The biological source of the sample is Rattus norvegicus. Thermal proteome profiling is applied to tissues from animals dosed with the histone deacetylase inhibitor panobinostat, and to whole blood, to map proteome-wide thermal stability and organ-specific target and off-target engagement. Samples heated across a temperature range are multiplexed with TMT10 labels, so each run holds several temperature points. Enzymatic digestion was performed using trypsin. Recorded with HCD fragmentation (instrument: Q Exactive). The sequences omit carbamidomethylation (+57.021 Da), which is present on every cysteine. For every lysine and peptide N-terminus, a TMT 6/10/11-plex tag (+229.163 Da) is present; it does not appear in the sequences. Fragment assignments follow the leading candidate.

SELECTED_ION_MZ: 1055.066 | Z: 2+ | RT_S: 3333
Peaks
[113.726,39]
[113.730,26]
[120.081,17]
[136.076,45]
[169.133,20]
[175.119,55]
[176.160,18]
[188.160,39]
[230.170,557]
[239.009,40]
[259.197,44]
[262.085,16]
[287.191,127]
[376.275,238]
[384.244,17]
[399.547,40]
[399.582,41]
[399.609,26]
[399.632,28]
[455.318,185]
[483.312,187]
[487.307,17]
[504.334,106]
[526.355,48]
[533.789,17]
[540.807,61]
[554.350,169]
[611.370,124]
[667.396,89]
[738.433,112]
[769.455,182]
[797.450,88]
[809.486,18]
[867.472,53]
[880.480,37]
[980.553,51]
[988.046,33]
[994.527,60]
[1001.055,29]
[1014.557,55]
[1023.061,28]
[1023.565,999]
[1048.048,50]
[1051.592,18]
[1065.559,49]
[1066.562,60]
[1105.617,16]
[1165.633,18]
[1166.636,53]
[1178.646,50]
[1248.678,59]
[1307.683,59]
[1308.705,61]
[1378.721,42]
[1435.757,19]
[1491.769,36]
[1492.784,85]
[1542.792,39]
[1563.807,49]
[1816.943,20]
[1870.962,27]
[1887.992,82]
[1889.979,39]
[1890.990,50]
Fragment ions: 376.275 y1 | 504.334 y2 | 667.396 y3 | 738.433 y4 | 867.472 y5 | 980.553 y6 | 1051.592 y7 | 1165.633 y8 | 287.191 b1 | 384.244 b2 | 483.312 b3 | 554.350 b4 | 611.370 b5 | 797.450 b6 | 487.307 y2-NH3 | 1248.678 y9-CH4SO | 1491.769 y11-CH4SO | 994.527 b8-CH4SO | 1065.559 b9-CH4SO | 1178.646 b10-CH4SO | 1378.721 b12-CH4SO | 259.197 a1 | 455.318 a3 | 526.355 a4 | 769.455 a6 | 1023.061 p-CH4SO^2+ | 136.076 imm(Y) | 230.170 tag ion | 1066.562 b9-CH4SO isotope
Proposed peptide: GPVAGWM[Oxidation]NALEAYQK
Match confidence: 99%
Mods: oxidation on M7 | Formula: C90[13C]8H151N21[15N]2O26S | Cleavages seen: 14 of 14 | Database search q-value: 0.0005 | Protein's organism: Rattus norvegicus | Order taken from the database: none